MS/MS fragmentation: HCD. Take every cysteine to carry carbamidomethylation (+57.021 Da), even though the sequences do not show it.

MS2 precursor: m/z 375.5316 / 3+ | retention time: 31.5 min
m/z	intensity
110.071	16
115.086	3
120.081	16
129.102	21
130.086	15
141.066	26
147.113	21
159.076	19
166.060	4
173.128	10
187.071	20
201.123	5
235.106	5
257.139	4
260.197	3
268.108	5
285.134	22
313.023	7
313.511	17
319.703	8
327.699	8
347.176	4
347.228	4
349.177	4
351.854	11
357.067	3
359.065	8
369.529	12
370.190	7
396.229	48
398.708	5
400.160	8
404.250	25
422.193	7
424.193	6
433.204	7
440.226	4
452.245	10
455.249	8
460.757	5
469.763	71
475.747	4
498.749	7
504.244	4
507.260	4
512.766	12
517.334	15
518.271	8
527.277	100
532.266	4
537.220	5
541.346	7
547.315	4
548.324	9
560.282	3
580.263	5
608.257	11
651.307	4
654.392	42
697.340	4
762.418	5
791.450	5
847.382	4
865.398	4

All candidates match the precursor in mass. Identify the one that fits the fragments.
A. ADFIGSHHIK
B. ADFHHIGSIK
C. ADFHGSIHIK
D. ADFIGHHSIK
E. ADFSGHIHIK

ADFHHIGSIK, labeled B. Count the b and y ions that match: 10 for A, 15 for B, 11 for C, 11 for D and 9 for E.

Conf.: 0.99
Ion assignments: 147.113 = y(1) | 260.197 = y(2) | 347.228 = y(3) | 404.250 = y(4) | 517.334 = y(5) | 654.392 = y(6) | 327.699 = y(6)^2 | 791.450 = y(7) | 396.229 = y(7)^2 | 469.763 = y(8)^2 | 313.511 = y(8)^3 | 527.277 = y(9)^2 | 351.854 = y(9)^3 | 187.071 = b(2) | 608.257 = b(5) | 865.398 = b(8) | 433.204 = b(8)^2 | 129.102 = y(1)-H2O | 130.086 = y(1)-NH3 | 460.757 = y(8)-H2O^2 | 518.271 = y(9)-H2O^2 | 847.382 = b(8)-H2O | 424.193 = b(8)-H2O^2 | 159.076 = a(2) | 580.263 = a(5) | 369.529 = precursor-H2O^3 | 173.128 = int SI-CO | 201.123 = int SI | 257.139 = int FH-CO | 285.134 = int FH | 400.160 = int DFH | 422.193 = int FHH | 537.220 = int DFHH | 110.071 = immonium H | 120.081 = immonium F